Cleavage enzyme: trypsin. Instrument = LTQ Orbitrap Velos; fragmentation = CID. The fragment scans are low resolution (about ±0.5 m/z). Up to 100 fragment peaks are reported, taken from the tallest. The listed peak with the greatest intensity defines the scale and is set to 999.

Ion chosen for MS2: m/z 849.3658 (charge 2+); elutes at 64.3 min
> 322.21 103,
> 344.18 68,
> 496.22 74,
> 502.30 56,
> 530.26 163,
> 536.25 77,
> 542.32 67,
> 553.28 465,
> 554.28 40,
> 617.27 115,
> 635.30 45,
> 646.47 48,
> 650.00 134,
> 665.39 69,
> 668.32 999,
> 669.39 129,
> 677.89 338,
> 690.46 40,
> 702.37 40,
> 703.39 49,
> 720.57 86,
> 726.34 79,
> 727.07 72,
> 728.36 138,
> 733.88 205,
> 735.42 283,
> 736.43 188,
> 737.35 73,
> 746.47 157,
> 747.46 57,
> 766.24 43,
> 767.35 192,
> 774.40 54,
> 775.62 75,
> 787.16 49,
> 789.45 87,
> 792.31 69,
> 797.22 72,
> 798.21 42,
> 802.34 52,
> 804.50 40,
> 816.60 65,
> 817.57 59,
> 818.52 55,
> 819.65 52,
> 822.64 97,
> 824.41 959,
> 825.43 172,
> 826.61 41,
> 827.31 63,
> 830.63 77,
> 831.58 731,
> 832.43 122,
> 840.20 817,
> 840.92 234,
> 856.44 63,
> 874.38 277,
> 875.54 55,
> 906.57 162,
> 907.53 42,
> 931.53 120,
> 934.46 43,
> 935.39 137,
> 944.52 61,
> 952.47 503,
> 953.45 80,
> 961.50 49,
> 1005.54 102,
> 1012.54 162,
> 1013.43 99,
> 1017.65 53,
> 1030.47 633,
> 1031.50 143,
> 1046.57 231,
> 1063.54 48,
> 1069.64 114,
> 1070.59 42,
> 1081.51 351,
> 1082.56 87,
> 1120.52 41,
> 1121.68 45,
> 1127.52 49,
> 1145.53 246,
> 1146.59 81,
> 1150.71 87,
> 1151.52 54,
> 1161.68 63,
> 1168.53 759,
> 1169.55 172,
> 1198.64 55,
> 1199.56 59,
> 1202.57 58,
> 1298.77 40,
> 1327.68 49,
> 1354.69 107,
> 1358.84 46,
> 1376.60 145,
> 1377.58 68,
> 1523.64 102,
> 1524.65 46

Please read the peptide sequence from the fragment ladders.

With m/z 849.3658 and charge 2+, the precursor has a neutral mass of 1696.717 Da.

For the y series, read from the C-terminus and start from water plus a proton (19.018):
y2 322.21: +303.19 = a gap (could be C(+71.04) + E, or F + R, or M(+15.99) + R, in either order)
y3 496.22: +174.01 = C(+71.04)
y4 553.28: +57.06 = G
y5 668.32: +115.04 = D
y6 767.35: +99.03 = V
y7 824.41: +57.06 = G
y8 952.47: +128.06 = K/Q
y9 1081.51: +129.04 = E
y10 1168.53: +87.02 = S
y11 1354.69: +186.16 = W
Subtracting the last y ion from MH+: 343.03 = residues not identified by this step

In the b series, reading runs from the N-terminus and begins at a proton (1.007):
b? 344.18: +343.17 = residues not identified by this step
b? 530.26: +186.08 = W
b? 617.27: +87.01 = S
b? 746.47: +129.20 = E
b? 874.38: +127.91 = K/Q
b? 931.53: +57.15 = G
b? 1030.47: +98.94 = V
b? 1145.53: +115.06 = D
b? 1202.57: +57.04 = G
b? 1376.60: +174.03 = C(+71.04)
b? 1523.64: +147.04 = F
Gap from the last b ion to MH+ - H2O: 156.07 = R

Sequence with mass gaps: [343.17 Da]WSE(K/Q)GVDGC(+71.04)FR.

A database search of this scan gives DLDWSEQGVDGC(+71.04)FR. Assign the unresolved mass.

DLD accounts for the 343.17 gap (calc. 343.138).
The peptide's calculated mass is 1696.715 Da.

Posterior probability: 99%
Peak annotations:
ion	m/z
y5	668.32
y7	824.41
p-H2O++	840.20
y10	1168.53
b9	1030.47
y8	952.47
y4	553.28
y9	1081.51
y11++	677.89
y12++	735.42
b7	874.38
b10	1145.53
y6	767.35
y10 isotope	1169.55
y7 isotope	825.43
b4	530.26
b9-H2O	1012.54
b6	746.47
b12	1376.60
b9 isotope	1031.50
b6-H2O	728.36
y8-NH3	935.39
y5 isotope	669.39
b8	931.53
b5	617.27
y11	1354.69
y2	322.21
b13	1523.64
y9 isotope	1082.56
b10 isotope	1146.59
y8 isotope	953.45
y4-NH3	536.25
y3	496.22
b12 isotope	1377.58
b3	344.18
b7-H2O	856.44
b11	1202.57
b6 isotope	747.46
a4	502.30
b7 isotope	875.54
b10-H2O	1127.52
y9-H2O	1063.54
b13 isotope	1524.65
y8-H2O	934.46
y4 isotope	554.28